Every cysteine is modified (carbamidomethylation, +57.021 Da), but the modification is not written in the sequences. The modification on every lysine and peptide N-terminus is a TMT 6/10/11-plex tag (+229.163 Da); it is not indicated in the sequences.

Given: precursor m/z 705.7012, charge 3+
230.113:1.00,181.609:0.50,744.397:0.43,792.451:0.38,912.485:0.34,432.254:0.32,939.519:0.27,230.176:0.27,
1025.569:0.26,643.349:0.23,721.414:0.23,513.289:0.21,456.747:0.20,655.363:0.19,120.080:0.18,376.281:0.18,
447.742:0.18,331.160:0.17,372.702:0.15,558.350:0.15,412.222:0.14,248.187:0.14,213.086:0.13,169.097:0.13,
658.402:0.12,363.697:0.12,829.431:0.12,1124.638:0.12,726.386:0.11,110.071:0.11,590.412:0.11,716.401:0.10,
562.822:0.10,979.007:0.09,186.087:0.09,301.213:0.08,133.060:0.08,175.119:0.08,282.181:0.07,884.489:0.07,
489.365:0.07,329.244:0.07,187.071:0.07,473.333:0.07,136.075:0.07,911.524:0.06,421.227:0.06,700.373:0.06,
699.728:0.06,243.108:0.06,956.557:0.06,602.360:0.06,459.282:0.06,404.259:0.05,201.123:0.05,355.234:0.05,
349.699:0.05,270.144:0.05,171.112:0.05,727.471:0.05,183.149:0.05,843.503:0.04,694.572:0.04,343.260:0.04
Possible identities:
1) AMPNTPALVNAGMTSVTPN | firm, 99%
PTMs: only the fixed ones | Mass error: +5.4 ppm | Share of listed intensity explained: 41% | Backbone bonds with an ion: 10 of 18 | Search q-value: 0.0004 | Source protein: Pyrroline-5-carboxylate reductase (proC, P0A9L8) | Termini: one end was not made by the enzyme
What each peak is:
230.113:1.00 <y2+>,181.609:0.50 <unassigned>,744.397:0.43 <b5+>,792.451:0.38 <unassigned>,912.485:0.34 <b7+>,432.254:0.32 <b2+>,939.519:0.27 <unassigned>,230.176:0.27 <unassigned>,
1025.569:0.26 <b8+>,643.349:0.23 <b4+>,721.414:0.23 <unassigned>,513.289:0.21 <unassigned>,456.747:0.20 <unassigned>,655.363:0.19 <unassigned>,120.080:0.18 <unassigned>,376.281:0.18 <unassigned>,
447.742:0.18 <unassigned>,331.160:0.17 <y3+>,372.702:0.15 <unassigned>,558.350:0.15 <unassigned>,412.222:0.14 <y4-H2O+>,248.187:0.14 <unassigned>,213.086:0.13 <y2-NH3+>,169.097:0.13 <unassigned>,
658.402:0.12 <unassigned>,363.697:0.12 <unassigned>,829.431:0.12 <unassigned>,1124.638:0.12 <b9+>,726.386:0.11 <b5-H2O+>,110.071:0.11 <unassigned>,590.412:0.11 <unassigned>,716.401:0.10 <a5+>,
562.822:0.10 <unassigned>,979.007:0.09 <unassigned>,186.087:0.09 <unassigned>,301.213:0.08 <b1+>,133.060:0.08 <y1+>,175.119:0.08 <unassigned>,282.181:0.07 <internal PAL>,884.489:0.07 <a7+>,
489.365:0.07 <unassigned>,329.244:0.07 <unassigned>,187.071:0.07 <unassigned>,473.333:0.07 <unassigned>,136.075:0.07 <unassigned>,911.524:0.06 <unassigned>,421.227:0.06 <unassigned>,700.373:0.06 <unassigned>,
699.728:0.06 <unassigned>,243.108:0.06 <internal NAG>,956.557:0.06 <unassigned>,602.360:0.06 <unassigned>,459.282:0.06 <unassigned>,404.259:0.05 <a2+>,201.123:0.05 <unassigned>,355.234:0.05 <unassigned>,
349.699:0.05 <unassigned>,270.144:0.05 <internal TPA>,171.112:0.05 <unassigned>,727.471:0.05 <unassigned>,183.149:0.05 <unassigned>,843.503:0.04 <unassigned>,694.572:0.04 <unassigned>,343.260:0.04 <unassigned>

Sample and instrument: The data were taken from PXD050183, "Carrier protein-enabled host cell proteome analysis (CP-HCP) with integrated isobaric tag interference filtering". The sample material stems from Escherichia coli. Sample details: strain: DH5-alpha; material: cell lysate digest; medium: LB broth. For digestion, trypsin was used. The instrument in this experiment was Orbitrap Fusion; ions were fragmented by HCD.